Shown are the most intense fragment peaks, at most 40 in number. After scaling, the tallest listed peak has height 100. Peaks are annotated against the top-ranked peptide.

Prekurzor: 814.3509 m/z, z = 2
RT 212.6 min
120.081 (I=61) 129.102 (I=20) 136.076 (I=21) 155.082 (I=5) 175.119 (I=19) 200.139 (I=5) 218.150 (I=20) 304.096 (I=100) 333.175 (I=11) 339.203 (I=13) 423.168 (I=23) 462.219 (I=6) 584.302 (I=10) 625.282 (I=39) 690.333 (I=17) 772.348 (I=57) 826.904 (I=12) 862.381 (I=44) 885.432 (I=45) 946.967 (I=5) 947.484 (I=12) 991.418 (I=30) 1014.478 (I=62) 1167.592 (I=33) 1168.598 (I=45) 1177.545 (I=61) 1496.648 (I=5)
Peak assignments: y2 +AK 218.150; y3 +D 333.175; y4 +E 462.219; y5 +Y 625.282; y6 +F 772.348; y7 +I 885.432; y8 +E 1014.478; y9 +Y 1177.545; y12 +GDF 1496.648; b3 +MGD 304.096; y1-H2O 129.102; y2-H2O 200.139; imm. F 120.081; imm. Y 136.076
Best candidate: MGDFYEIFYEDAK
ID confidence: 99%
Formula: C76H102N14O24S
Error: -2.4 ppm
Matched intensity: 66%
Bonds covered: 10 of 12
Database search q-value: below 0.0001
Precursor neutral mass: 1626.687 Da
Residues the ladder does not order: G2-D3, A12-K13

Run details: The sample was prepared from Pseudomonas putida KT2440. Recorded for this sample: strain: PaW85 (KT2440 isogenic); material: whole cells; genotype: wild type; medium: M9 glucose + casamino acids; time: mid-log phase. The proteins were cleaved with trypsin. The instrument in this experiment was LTQ Orbitrap XL.